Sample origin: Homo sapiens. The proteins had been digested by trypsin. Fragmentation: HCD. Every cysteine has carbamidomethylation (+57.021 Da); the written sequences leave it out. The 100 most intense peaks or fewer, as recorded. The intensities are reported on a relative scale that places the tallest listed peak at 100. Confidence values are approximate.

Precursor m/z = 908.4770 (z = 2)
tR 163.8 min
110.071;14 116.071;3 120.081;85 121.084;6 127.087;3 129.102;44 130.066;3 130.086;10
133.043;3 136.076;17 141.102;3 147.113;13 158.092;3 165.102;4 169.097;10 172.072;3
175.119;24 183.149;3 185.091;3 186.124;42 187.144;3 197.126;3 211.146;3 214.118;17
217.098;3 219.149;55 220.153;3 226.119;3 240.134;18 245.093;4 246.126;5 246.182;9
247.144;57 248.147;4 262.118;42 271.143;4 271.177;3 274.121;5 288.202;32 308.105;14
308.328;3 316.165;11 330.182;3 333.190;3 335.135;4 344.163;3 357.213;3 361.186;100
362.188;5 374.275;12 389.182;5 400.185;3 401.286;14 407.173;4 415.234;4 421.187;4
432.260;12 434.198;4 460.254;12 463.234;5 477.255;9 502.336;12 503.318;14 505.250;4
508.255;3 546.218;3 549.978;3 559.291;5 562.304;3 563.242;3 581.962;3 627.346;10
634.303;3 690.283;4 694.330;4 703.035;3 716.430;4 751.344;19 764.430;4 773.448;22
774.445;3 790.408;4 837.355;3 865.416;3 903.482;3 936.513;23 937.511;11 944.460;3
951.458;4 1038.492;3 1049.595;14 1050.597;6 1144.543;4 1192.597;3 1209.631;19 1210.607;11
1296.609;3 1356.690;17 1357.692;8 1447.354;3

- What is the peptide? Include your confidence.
  VFNVFCLYGNVEKVK (secure, 99%)

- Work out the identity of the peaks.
  147.113 y1, 246.182 y2, 374.275 y3, 503.318 y4, 716.430 y6, 773.448 y7, 936.513 y8, 1049.595 y9, 1209.631 y10, 1356.690 y11, 247.144 b2, 361.186 b3, 460.254 b4, 129.102 y1-H2O, 130.086 y1-NH3, 1192.597 y10-NH3, 344.163 b3-NH3, 1296.609 b11-NH3, 219.149 a2, 333.190 a3, 432.260 a4, 172.072 internal-GN, 186.124 internal-NV-CO, 214.118 internal-NV, 246.126 internal-CL-CO, 262.118 internal-FN, 274.121 internal-CL, 308.105 internal-FC, 335.135 internal-YGN, 357.213 internal-VEK, 400.185 internal-GNVE, 407.173 internal-VFC, 421.187 internal-FCL, 508.255 internal-FNVF, 120.081 Imm-F, 133.043 Imm-C(cam), 136.076 Imm-Y, 121.084 Imm-F iso1, 220.153 a2 iso1, 248.147 b2 iso1, 362.188 b3 iso1, 774.445 y7 iso1, 937.511 y8 iso1, 1050.597 y9 iso1, 1357.692 y11 iso1

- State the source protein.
  Heterogeneous nuclear ribonucleoprotein L (HNRNPL, P14866), residues 399 to 413.

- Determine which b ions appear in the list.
  b2, b3 and b4.

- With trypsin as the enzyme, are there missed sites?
  1 missed: after K13.

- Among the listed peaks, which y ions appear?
  y1, y2, y3, y4, y6, y7, y8, y9, y10 and y11.